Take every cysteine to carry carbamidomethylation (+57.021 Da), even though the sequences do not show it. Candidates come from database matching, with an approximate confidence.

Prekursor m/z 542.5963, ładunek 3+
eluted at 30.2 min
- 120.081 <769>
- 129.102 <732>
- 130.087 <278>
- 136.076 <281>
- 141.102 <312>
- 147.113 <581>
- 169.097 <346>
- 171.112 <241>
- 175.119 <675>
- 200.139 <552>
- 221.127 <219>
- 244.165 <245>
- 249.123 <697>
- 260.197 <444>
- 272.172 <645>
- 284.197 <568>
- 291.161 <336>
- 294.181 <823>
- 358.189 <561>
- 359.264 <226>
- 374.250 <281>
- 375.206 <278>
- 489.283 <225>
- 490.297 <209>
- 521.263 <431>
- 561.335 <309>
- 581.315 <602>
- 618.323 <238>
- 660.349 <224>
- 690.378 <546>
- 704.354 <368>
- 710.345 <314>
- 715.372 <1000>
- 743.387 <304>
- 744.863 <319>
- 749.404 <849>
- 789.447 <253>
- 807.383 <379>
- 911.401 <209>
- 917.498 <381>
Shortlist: {"M(ox)AFRYPEPEDKAR": 0.99}
Theoretical neutral mass: 1624.7668 Da; Matched intensity: 29%; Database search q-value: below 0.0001; From protein: NAD-dependent malic enzyme, mitochondrial (Me2, Q99KE1); Protein positions: 539-551; Species: Mus musculus; Precursor neutral mass: 1624.767 Da; Order taken from the database: M1-A2, F3-E7, K11-A12
Peaks accounted for:
120.081: immonium F
136.076: immonium Y
175.119: y1
358.189: y6++
374.250: y3
489.283: y4
521.263: precursor-CH4SO+++
618.323: y5
704.354: y11++
715.372: y6
911.401: b7

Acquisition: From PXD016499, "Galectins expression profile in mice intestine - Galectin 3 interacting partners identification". The analysed material came from Mus musculus. Conditions of this sample: strain: C57BL/6; material: jejunum enterocytes. Cleavage enzyme: trypsin. Method used for fragmentation: HCD.